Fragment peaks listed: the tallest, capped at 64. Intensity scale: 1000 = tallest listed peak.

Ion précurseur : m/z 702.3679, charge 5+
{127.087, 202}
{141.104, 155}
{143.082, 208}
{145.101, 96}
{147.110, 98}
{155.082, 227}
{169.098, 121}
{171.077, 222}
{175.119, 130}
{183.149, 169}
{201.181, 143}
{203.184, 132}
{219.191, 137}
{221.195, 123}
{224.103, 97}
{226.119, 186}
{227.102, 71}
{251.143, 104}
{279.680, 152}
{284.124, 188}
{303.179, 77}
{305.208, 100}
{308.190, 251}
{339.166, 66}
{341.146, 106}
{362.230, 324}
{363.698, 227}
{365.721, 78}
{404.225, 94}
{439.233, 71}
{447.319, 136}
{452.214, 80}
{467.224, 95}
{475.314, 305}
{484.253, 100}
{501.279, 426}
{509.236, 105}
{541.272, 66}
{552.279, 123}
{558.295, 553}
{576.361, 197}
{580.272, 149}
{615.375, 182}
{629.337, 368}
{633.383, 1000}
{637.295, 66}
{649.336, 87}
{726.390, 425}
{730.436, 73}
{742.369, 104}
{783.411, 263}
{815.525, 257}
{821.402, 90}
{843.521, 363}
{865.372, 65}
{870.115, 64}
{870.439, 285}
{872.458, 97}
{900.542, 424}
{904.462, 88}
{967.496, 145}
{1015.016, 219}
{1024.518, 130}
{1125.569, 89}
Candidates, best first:
#1 [+304.2054]-GLTGPIGP[+15.9949]P[+15.9949]GPAGAP[+15.9949]GDK[+304.2054]GETGPSGPAGPTGAR [35%]
#2 [+304.2054]-GLTGPIGPP[+15.9949]GP[+15.9949]AGAP[+15.9949]GDK[+304.2054]GETGPSGPAGPTGAR [35%]
Localization is not certain.
Observed mass: 3506.803 Da
Fragment matches (best match): 127.087 internal GP-CO, 143.082 internal GP[+15.9949]-CO, 155.082 internal GP, 169.098 internal PA, 171.077 internal GP[+15.9949], 175.119 y1, 226.119 internal GPA, 227.102 internal P[+15.9949]P[+15.9949], 251.143 y5^2+, 284.124 internal GP[+15.9949]P[+15.9949], 303.179 y3, 339.166 internal P[+15.9949]GPA, 341.146 internal GP[+15.9949]P[+15.9949]G, 362.230 b1, 363.698 y8^2+, 404.225 y4, 447.319 a2, 452.214 internal P[+15.9949]P[+15.9949]GPA, 467.224 internal P[+15.9949]GPAGA, 475.314 b2, 484.253 y11^2+, 501.279 y5, 509.236 internal P[+15.9949]P[+15.9949]GPAG, 541.272 y6-NH3, 558.295 y6, 576.361 b3, 615.375 b4-H2O, 629.337 y7, 633.383 b4, 726.390 y8, 730.436 b5, 783.411 y9, 815.525 a6, 843.521 b6, 870.115 y26^3+, 870.439 y10, 872.458 y16^2+, 900.542 b7, 904.462 internal P[+15.9949]GDK[+304.2054]GE, 967.496 y11, 1015.016 y19^2+, 1024.518 y12, 1125.569 y13

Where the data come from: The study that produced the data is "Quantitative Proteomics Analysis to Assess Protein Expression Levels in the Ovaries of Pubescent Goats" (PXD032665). The sample material stems from Capra hircus. Experimental condition: strain: Anhui white goat; material: ovary; itraq mix: prepubertal and pubertal ovaries. Proteolysis: trypsin. Instrument for these spectra: Q Exactive HF.